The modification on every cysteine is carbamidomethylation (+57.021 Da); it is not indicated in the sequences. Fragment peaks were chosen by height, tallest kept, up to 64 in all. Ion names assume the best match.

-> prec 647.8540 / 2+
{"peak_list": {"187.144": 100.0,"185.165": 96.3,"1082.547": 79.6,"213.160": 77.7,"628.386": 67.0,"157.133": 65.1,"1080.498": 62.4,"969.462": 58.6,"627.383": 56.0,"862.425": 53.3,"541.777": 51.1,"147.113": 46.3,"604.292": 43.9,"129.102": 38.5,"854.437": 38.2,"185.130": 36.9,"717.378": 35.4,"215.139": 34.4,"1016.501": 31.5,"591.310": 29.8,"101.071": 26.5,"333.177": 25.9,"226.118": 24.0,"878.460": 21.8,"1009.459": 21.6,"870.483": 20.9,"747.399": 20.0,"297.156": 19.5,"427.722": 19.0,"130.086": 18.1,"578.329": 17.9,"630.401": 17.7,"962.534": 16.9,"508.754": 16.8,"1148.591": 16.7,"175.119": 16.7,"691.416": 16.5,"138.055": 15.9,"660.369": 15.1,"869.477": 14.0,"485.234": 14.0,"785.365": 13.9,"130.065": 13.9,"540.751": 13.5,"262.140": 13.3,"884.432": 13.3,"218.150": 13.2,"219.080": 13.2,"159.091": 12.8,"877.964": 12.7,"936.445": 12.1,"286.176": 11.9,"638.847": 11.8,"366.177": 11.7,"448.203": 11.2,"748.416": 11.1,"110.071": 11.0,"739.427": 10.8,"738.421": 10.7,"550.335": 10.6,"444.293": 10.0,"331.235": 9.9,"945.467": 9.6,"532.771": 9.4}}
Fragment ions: 110.07 (imm H), 129.10 (y1-H2O), 130.09 (y1-NH3), 147.11 (y1), 185.17 (a2), 213.16 (b2), 262.14 (y2), 333.18 (y3), 366.18 (int IDH), 427.72 (y8++), 448.20 (y4), 485.23 (y9++), 532.77 (y10-H2O++), 541.78 (y10++), 550.34 (a5), 578.33 (b5), 591.31 (y11++), 604.29 (y6), 638.85 (p-H2O++), 691.42 (b6), 717.38 (y7), 854.44 (y8), 962.53 (b9), 969.46 (y9), 1082.55 (y10), 1148.59 (b11)
Sequence: IVIDHLGVDADK
Posterior probability: 0.99
PTMs: none; Share of listed intensity explained: 46%; Source protein: Acyl carrier protein (acpP, Q1MJ06); Organism: Rhizobium johnstonii; Residues the ladder does not order: G7-V8

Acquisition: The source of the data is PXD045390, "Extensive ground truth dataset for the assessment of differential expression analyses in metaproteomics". Peptides were produced with trypsin as the protease. Mass spectrometer: Orbitrap Exploris 480. Fragmentation method: HCD.